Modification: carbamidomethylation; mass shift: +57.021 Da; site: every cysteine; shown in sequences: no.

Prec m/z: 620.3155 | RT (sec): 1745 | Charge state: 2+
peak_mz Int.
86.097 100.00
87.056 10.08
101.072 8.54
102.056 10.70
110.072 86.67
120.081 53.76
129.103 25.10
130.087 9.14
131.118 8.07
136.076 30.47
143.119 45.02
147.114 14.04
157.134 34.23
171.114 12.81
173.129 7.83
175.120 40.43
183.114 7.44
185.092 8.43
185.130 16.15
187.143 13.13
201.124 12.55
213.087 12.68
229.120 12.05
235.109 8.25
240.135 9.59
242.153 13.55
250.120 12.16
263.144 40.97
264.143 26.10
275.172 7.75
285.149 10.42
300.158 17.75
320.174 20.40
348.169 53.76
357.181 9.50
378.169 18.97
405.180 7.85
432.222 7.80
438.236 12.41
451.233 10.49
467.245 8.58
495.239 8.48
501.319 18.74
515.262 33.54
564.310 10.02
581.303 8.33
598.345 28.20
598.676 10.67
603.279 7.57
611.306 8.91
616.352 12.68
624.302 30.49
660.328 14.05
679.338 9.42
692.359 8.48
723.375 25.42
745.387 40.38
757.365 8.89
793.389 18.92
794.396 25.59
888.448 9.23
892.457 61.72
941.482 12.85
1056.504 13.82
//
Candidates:
1. (-17.03)-QVHFEDNLVR 99%
PTMs: cyclisation to pyroglutamate on the N-terminus
Precursor mass error: +9.7 ppm
Share of listed intensity explained: 45%
Bonds covered: 6 of 9
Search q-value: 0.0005
From protein: Transmembrane protein 72 (TMEM72, A0PK05)
Position in protein: 221-230
Species: Homo sapiens
Measured neutral mass: 1238.616 Da
Stretches of unproven order: Q1-V2, N7-V9
Peak labels:
86.097: imm(L/I)
110.072: imm(H)
892.457: y7
120.081: imm(F)
348.169: b3
175.120: y1
745.387: y6
515.262: y8^2
320.174: a3
501.319: y4
616.352: y5
102.056: imm(E)
87.056: imm(N)
611.306: p-18^2
467.245: a4
101.072: imm(Q)
495.239: b4
183.114: a2

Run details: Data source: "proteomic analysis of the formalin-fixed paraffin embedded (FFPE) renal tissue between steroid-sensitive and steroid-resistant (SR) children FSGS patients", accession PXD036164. The material is from Homo sapiens. Recorded for this sample: material: kidney biopsy, formalin-fixed paraffin-embedded; clinical group: focal segmental glomerulosclerosis (children). Enzyme used for proteolysis: trypsin. Fragmentation: HCD; instrument: Q Exactive HF.